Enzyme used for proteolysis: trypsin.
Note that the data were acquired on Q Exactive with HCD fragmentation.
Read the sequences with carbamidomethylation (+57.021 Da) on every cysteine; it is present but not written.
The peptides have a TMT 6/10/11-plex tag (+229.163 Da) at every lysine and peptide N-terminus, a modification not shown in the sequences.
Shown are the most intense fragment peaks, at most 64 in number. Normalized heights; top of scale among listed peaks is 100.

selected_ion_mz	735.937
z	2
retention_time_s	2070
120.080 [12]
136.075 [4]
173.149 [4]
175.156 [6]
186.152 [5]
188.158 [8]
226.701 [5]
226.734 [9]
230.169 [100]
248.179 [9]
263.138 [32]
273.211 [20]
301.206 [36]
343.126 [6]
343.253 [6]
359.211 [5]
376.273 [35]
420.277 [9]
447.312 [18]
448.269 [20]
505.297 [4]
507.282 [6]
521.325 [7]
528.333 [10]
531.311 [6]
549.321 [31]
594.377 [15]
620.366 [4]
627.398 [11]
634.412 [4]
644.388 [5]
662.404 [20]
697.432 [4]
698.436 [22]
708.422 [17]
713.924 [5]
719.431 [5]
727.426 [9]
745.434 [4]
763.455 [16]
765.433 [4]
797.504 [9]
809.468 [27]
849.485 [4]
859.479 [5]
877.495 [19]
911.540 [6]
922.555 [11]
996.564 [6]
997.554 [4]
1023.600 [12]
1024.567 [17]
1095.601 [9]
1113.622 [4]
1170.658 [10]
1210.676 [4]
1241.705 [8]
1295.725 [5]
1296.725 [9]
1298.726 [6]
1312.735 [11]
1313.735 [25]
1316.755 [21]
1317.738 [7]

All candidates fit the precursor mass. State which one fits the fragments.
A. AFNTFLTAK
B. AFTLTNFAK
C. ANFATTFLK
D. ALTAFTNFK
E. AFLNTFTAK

AFTLTNFAK, candidate B. Matches among the b and y ions: 8 for A, 16 for B, 4 for C, 4 for D and 8 for E.

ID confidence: 99%
Assignments: immonium F = 120.08, intact tag = 230.17, a(1) = 273.21, b(1) = 301.21, y(1) = 376.27, a(2) = 420.28, y(2) = 447.31, b(2) = 448.27, a(3) = 521.33, b(3)-H2O = 531.31, b(3) = 549.32, y(3) = 594.38, a(4) = 634.41, b(4)-H2O = 644.39, b(4) = 662.40, y(4) = 708.42, precursor-NH3++ = 727.43, b(5)-H2O = 745.43, b(5) = 763.46, y(5) = 809.47, b(6)-H2O = 859.48, b(6) = 877.50, y(6) = 922.56, a(7) = 996.56, a(7) iso1 = 997.55, y(7) = 1023.60, b(7) = 1024.57, b(8) = 1095.60, y(8) = 1170.66